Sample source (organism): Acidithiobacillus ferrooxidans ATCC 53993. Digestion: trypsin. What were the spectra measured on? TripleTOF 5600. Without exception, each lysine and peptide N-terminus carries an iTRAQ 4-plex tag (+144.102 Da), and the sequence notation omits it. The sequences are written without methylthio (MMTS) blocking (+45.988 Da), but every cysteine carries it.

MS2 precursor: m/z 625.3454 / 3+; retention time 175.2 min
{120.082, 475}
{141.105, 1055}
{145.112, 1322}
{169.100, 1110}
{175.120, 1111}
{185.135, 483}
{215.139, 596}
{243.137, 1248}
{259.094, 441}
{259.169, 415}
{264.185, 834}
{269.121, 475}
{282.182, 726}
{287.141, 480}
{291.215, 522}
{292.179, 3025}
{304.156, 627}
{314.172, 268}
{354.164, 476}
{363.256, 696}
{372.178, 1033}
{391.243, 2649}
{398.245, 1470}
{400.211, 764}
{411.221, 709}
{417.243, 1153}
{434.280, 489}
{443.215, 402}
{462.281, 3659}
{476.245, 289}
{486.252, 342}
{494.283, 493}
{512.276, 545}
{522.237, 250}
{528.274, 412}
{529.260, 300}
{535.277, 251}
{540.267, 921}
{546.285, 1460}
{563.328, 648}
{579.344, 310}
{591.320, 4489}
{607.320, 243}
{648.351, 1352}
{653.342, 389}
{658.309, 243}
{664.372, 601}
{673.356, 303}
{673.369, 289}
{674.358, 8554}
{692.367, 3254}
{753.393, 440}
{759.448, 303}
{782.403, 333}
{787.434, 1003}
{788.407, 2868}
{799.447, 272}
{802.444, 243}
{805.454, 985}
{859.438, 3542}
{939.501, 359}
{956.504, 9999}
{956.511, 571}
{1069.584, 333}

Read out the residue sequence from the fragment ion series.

Charge 3+ and m/z 625.3454 put the neutral mass of the precursor at 1873.014 Da.

y series (read from the C-terminus; start 19.018, water plus a proton):
y1 175.120: +156.102 = R
y2 304.156: +129.036 = E
y3 417.243: +113.087 = L/I
y4 546.285: +129.042 = E
y6 788.407: +242.122 = possibly E + L/I
y7 859.438: +71.031 = A
y8 956.504: +97.066 = P
y9 1069.584: +113.080 = L/I
Gap between the last y ion and the whole peptide (MH+): 804.44 = a gap (residues unknown)

Starting from a proton (1.007), the b series reads from the N-terminus:
b1 292.179: +291.172 = F with the terminal +144.10
b2 391.243: +99.064 = V
b3 462.281: +71.038 = A
b4 591.320: +129.039 = E
b5 692.367: +101.047 = T
b6 805.454: +113.087 = L/I

So far the sequence reads FVAETLLPA<gap 242.122>ELER, with masses in place of the unread parts. L stands for leucine or isoleucine, which have the same mass.

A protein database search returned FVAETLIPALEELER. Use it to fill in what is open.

Gap 242.122 -> LE (242.127)
Peptide mass: 1873.032 Da (calculated).

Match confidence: high, 99%
Ions assigned: y8 at 956.504; b5-H2O at 674.358; b4 at 591.320; b3 at 462.281; y7 at 859.438; b5 at 692.367; b1 at 292.179; y6 at 788.407; b2 at 391.243; y4 at 546.285; y3 at 417.243; y1 at 175.120; b6-H2O at 787.434; b6 at 805.454; PALEE internal at 540.267; a1 at 264.185; y3-NH3 at 400.211; IPA internal at 282.182; PALE internal at 411.221; a2 at 363.256; a4 at 563.328; y2 at 304.156; a5 at 664.372; TL internal at 215.139; a3 at 434.280; imm(F) at 120.082; y4-H2O at 528.274; PALEEL internal at 653.342; y9 at 1069.584; y4-NH3 at 529.260; y5-NH3 at 658.309